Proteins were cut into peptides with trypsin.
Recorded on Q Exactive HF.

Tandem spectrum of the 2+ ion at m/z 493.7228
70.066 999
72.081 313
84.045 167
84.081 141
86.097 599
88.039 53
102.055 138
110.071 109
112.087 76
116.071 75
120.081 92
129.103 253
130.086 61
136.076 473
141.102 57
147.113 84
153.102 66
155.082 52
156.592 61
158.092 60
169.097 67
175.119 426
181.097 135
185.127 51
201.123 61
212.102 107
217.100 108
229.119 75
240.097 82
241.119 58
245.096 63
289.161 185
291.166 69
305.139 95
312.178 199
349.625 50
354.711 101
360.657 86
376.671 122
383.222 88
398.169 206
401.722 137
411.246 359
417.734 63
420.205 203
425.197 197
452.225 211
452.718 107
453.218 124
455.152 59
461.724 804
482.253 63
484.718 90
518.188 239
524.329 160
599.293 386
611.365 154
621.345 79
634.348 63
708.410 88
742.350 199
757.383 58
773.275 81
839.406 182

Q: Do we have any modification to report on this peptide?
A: Yes (oxidation on M1 and methylation on E3).

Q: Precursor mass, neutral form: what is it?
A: The neutral mass is 985.431 Da, from (m/z − 1.00728) × 2.

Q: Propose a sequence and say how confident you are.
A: M[Oxidation]PE[Methyl]FYNR
Certainty: probable, 90%

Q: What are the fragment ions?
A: 70.066 is P immonium, 112.087 is R-NH3 immonium, 120.081 is F immonium, 136.076 is Y immonium, 158.092 is y1-NH3, 175.119 is y1, 181.097 is b2-CH4SO, 217.100 is a2, 245.096 is b2, 289.161 is y2, 420.205 is y6^2+, 452.225 is y3, 461.724 is parent-CH4SO^2+, 484.718 is parent-H2O^2+, 599.293 is y4, 742.350 is y5, 839.406 is y6

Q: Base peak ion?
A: For m/z 70.066, the assignment is P immonium: the immonium ion of proline.

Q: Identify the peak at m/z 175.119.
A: The peak at m/z 175.119 comes from y1, that is, the last residue (R), charge 1+.